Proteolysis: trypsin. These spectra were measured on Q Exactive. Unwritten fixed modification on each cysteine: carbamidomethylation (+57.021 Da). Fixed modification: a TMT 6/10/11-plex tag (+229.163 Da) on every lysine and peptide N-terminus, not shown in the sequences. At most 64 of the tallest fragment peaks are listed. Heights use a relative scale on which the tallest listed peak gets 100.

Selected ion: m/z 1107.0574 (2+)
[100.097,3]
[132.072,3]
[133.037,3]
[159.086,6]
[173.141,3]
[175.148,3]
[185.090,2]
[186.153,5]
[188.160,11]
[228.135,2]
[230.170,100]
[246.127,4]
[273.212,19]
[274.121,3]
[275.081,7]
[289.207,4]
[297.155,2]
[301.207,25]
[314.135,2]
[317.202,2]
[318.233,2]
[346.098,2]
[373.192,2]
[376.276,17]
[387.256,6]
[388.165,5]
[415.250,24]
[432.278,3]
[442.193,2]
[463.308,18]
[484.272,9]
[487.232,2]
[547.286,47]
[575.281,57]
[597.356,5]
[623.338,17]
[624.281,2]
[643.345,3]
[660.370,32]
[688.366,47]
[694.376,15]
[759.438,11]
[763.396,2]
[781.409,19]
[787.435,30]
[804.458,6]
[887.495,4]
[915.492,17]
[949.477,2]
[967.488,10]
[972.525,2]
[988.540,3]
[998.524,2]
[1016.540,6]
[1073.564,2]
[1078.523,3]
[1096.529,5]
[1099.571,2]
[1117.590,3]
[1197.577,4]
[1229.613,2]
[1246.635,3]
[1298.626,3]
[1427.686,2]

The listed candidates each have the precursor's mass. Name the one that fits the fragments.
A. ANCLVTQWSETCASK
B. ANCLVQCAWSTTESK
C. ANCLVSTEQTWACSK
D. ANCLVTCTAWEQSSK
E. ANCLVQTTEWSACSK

E

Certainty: 0.99
Peaks accounted for:
  228.135 int VQ
  230.170 intact tag
  246.127 int CL-CO
  273.212 a1+
  274.121 int CL
  275.081 int NC
  301.207 b1+
  373.192 int CLV
  376.276 y1+
  387.256 a2+
  388.165 int NCL
  415.250 b2+
  463.308 y2+
  487.232 int NCLV
  547.286 a3+
  575.281 b3+
  623.338 y3+
  660.370 a4+
  688.366 b4+
  694.376 y4+
  759.438 a5+
  763.396 y5-H2O+
  781.409 y5+
  787.435 b5+
  887.495 a6+
  915.492 b6+
  949.477 y6-H2O+
  967.488 y6+
  988.540 a7+
  998.524 b7-H2O+
  1016.540 b7+
  1078.523 y7-H2O+
  1096.529 y7+
  1099.571 b8-H2O+
  1117.590 b8+
  1197.577 y8+
  1229.613 b9-NH3+
  1246.635 b9+
  1298.626 y9+